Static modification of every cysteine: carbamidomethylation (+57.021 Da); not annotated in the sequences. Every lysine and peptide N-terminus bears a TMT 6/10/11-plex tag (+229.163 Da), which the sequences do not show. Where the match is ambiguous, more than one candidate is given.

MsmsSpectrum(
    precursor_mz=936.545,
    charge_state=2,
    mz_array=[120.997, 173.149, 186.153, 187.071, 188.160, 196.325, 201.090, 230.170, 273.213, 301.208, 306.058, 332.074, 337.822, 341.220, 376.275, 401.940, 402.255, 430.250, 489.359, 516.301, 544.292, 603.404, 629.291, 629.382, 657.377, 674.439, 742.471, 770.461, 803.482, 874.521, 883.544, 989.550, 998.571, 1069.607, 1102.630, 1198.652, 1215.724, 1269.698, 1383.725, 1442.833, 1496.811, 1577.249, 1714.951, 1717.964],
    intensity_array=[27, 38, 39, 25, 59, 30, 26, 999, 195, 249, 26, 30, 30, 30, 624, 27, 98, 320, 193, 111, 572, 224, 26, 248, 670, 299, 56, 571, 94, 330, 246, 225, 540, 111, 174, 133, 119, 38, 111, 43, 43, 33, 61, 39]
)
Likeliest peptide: AENLLLDAEANIK (prob. 99%)
Molecular formula: C77[13C]8H144N18[15N]2O26 | Monoisotopic mass: 1871.0770 Da | Intensity explained: 94% | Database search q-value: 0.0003 | Source protein: MAP/microtubule affinity-regulating kinase 4 (MARK4, Q96L34) | Residues: 184-196 | Precursor neutral mass: 1871.075 Da
Marked peaks:
376.275 y1
489.359 y2
603.404 y3
674.439 y4
803.482 y5
874.521 y6
989.550 y7
1102.630 y8
1215.724 y9
1442.833 y11
301.208 b1
430.250 b2
544.292 b3
657.377 b4
770.461 b5
883.544 b6
998.571 b7
1069.607 b8
1198.652 b9
1269.698 b10
1383.725 b11
1496.811 b12
273.213 a1
402.255 a2
516.301 a3
629.382 a4
742.471 a5
187.071 internal DA
341.220 internal NLL
230.170 whole tag

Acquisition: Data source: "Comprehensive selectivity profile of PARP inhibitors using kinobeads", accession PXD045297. Sample origin: Homo sapiens. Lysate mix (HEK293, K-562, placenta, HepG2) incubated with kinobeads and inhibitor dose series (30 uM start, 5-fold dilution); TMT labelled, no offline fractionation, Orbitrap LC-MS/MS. Experimental condition: material: lysate mix of HEK293, K-562, HepG2 cells and placenta; method: kinobeads pull-down, TMT labelled. Digest: trypsin.